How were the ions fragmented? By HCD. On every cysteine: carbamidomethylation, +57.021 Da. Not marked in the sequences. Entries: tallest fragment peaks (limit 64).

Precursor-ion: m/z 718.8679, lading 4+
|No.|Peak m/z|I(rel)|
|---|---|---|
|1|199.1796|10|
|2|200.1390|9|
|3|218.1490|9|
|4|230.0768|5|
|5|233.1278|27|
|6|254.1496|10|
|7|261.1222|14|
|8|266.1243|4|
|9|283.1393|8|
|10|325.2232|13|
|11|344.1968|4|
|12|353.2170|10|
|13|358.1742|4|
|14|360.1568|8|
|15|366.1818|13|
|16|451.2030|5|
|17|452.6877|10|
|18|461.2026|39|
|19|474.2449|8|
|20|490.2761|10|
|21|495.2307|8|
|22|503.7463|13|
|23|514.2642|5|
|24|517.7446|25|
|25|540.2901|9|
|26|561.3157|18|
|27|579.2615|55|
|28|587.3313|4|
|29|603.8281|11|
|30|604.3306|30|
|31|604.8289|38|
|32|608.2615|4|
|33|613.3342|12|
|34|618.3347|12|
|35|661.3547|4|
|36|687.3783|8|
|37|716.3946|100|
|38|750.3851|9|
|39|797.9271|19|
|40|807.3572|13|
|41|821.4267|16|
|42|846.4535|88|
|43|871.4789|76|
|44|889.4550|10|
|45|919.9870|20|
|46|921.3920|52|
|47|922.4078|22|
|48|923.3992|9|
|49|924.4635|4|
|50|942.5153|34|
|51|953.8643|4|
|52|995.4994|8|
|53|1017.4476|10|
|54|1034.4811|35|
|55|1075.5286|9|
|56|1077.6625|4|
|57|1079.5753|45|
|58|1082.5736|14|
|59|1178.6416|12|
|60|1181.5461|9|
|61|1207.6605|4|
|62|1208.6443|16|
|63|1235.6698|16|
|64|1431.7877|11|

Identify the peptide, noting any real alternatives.
NAQHQPMNIFPYPVGVHAPLMNIQR (99%)

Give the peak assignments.
mz,ion
233.1278,PY-CO internal
254.1496,PVG internal
261.1222,PY internal
266.1243,QH internal
353.2170,PVGV internal
358.1742,PYP internal
451.2030,b4
452.6877,b8-NH3^2
461.2026,b8^2
490.2761,PVGVH internal
514.2642,PYPVG internal
517.7446,b9^2
540.2901,y9^2
561.3157,PVGVHA internal
579.2615,b5
613.3342,PYPVGV internal
618.3347,y11^2
716.3946,y13^2
797.9271,y14^2
807.3572,b7
846.4535,y15^2
871.4789,y7
919.9870,y16^2
921.3920,b8
942.5153,y8
1017.4476,b9-NH3
1034.4811,b9
1079.5753,y9
1178.6416,y10
1181.5461,b10
1235.6698,y11
1431.7877,y13